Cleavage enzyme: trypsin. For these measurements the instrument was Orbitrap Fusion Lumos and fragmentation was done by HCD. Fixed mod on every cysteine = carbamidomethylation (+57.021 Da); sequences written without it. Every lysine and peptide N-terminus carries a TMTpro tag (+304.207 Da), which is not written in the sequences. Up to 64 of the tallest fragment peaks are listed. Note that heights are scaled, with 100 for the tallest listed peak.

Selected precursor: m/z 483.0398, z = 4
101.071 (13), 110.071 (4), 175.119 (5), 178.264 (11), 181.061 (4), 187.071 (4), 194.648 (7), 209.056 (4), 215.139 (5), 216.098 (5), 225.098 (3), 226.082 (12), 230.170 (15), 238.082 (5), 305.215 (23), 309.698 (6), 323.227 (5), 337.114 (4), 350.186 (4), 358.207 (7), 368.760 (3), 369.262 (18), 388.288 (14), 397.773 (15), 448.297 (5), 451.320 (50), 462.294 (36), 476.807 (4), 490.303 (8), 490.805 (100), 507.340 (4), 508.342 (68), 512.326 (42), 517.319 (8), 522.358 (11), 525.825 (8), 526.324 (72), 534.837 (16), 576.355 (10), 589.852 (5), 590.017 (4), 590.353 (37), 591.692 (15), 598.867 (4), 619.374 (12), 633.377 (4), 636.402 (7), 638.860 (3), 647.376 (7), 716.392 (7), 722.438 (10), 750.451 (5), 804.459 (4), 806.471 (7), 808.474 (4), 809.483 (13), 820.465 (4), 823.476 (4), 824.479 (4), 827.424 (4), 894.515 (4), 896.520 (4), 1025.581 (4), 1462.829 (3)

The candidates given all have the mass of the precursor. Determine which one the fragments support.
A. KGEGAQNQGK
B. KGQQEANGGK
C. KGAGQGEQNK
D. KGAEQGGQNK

It's A: KGEGAQNQGK. The matched b and y ions number 10 for A, 7 for B, 4 for C and 5 for D.

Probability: 0.99
Matched peaks: 490.805 b4(2+), 526.324 b5(2+), 508.342 y2, 451.320 y1, 590.353 b6(2+), 462.294 b3(2+), 305.215 whole tag, 369.262 b1(2+), 397.773 b2(2+), 101.071 Imm-Q, 619.374 y3-NH3, 517.319 b5-H2O(2+), 636.402 y3, 647.376 b7(2+), 187.071 internal-GE, 638.860 b7-NH3(2+)